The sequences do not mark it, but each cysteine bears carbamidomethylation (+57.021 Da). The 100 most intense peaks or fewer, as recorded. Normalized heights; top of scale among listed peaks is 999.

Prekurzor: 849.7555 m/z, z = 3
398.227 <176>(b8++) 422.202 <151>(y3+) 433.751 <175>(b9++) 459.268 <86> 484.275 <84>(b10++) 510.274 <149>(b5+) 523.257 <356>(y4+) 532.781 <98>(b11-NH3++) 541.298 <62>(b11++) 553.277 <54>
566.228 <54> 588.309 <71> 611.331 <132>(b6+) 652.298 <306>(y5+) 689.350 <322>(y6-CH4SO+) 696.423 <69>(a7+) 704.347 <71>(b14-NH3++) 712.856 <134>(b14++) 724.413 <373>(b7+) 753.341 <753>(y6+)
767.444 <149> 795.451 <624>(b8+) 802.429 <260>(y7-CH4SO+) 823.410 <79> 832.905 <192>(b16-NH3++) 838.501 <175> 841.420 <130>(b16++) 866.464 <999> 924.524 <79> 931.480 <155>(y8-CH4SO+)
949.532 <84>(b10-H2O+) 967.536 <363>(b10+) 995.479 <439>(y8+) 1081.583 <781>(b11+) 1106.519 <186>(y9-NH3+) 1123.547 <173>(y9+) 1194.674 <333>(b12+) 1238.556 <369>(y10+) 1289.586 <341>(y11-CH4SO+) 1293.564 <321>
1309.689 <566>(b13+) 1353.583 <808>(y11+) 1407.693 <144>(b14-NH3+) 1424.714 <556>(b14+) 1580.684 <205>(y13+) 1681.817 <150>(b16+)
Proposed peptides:
1) GRPAQTLAATNLDDQELTETM[+15.9949]QK - 99%
Chemical formula: C104H175N31O41S | Theoretical neutral mass: 2546.2282 Da | Share of listed intensity explained: 83% | Bond coverage: 16 of 22 | Precursor neutral mass: 2546.245 Da | Order taken from the database: G1-Q5, M21-K23

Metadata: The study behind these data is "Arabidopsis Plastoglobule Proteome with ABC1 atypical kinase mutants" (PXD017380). This one is from Arabidopsis thaliana. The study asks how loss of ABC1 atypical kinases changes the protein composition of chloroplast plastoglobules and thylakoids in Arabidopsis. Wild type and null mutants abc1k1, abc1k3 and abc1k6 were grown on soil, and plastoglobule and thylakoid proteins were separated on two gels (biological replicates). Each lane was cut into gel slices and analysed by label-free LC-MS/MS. Sample conditions: strain: Col-0; time: 2.5 weeks growth; medium: soil, 16 hour photoperiod. The enzyme used for digestion was trypsin. The instrument was Q Exactive.